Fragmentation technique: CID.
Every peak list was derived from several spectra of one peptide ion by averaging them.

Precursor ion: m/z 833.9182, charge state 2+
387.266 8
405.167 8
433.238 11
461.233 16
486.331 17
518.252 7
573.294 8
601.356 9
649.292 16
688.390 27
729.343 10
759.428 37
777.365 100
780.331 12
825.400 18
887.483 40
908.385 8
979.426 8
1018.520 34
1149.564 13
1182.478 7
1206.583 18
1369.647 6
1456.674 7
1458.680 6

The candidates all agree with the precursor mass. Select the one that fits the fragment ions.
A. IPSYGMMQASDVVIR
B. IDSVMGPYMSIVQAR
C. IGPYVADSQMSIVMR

A.

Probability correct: 99%
Fragment assignments: 777.365 = y14++, 887.483 = y8, 759.428 = y7, 1018.520 = y9, 688.390 = y6, 825.400 = prec-NH3++, 1206.583 = y11, 486.331 = y4, 649.292 = b6, 461.233 = b4, 1149.564 = y10, 780.331 = b7, 433.238 = a4, 601.356 = y5, 405.167 = int(PSYG), 387.266 = y3, 979.426 = b9, 908.385 = b8, 1456.674 = y13, 518.252 = b5, 1369.647 = y12